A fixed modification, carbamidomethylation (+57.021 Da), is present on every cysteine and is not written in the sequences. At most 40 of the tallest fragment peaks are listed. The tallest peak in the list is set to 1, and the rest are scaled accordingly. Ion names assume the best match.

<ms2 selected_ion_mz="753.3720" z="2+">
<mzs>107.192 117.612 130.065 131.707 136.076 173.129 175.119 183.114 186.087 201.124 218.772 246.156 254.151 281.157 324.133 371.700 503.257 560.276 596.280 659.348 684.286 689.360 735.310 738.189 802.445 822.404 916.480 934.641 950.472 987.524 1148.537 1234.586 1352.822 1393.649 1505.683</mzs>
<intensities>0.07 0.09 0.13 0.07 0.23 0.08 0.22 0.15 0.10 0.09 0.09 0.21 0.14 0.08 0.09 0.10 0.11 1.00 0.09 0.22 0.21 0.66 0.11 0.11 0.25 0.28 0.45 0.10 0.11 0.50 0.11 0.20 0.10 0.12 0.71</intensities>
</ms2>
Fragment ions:
* 175.119 = y(1) +R
* 689.360 = y(6)
* 802.445 = y(7) +I
* 916.480 = y(8) +N
* 987.524 = y(9) +A
* 1234.586 = y(11) +SC
* 201.124 = b(2) +IS
* 183.114 = b(2)-18
* 254.151 = b(3)-18
* 173.129 = a(2)
Best hit: ISASCANIEALNSR
Assignment confidence: confident, 99%
Modified residues: only the fixed ones
Monoisotopic mass: 1504.7304 Da
Mass error: -0.6 ppm
Intensity explained: 37%
Measured neutral mass: 1504.729 Da

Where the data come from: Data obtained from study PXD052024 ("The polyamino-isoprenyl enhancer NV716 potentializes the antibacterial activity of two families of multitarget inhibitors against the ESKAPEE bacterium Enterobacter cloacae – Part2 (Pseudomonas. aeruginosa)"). In terms of species, the sample is from Pseudomonas aeruginosa BWHPSA046. Sample details: strain: PAO1; material: total cell lysate; extract: streptavidin enrichment of desthiobiotin-clicked proteins. Peptides were generated by digestion with trypsin. Spectra from Q Exactive Plus. The software merged each recognised isotope cluster into one peak at charge 1.